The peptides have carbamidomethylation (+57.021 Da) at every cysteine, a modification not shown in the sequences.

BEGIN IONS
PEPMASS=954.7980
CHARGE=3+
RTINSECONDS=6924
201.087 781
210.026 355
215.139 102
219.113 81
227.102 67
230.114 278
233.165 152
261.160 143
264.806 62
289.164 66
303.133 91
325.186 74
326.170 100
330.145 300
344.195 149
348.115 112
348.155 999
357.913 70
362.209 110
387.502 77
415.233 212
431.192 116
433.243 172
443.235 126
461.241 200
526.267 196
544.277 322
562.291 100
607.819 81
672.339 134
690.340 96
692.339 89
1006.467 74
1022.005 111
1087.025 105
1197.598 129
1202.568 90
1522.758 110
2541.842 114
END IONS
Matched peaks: 289.164 y2, 607.819 y10++, 1087.025 y19++, 201.087 b2, 348.155 b3, 461.241 b4, 562.291 b5, 690.340 b6, 1006.467 b9, 1197.598 y10-NH3, 1522.758 y13-NH3, 330.145 b3-H2O, 443.235 b4-H2O, 544.277 b5-H2O, 672.339 b6-H2O, 433.243 a4, 215.139 internal LT, 219.113 internal AF, 227.102 internal PE, 230.114 internal TQ, 233.165 internal FL-CO, 261.160 internal FL, 326.170 internal PEV, 344.195 internal FLT-H2O, 362.209 internal FLT
Candidate: EAFLTQMNASETPEVPPTRETIMNR
Chance of being right: 90%
Other contenders: none found
Modified residues: none; Precursor error: +1.2 ppm; Explained intensity: 74%; Backbone bonds with an ion: 8 of 24; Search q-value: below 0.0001; Protein match: Uncharacterized protein (LtaPh_3300100, A0A640KW45); Residues: 140-164; Residues whose order the peaks leave open: E1-A2, M7-A9, S10-V15, P16-M23, N24-R25

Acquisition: The study covers Leishmania tarentolae and Trypanosoma cruzi cruzi. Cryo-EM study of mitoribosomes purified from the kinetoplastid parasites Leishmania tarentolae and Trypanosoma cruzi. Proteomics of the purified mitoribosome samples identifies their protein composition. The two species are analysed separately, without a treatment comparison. The peptides come from proteins digested with trypsin. Instrument: Q Exactive; fragmentation: HCD.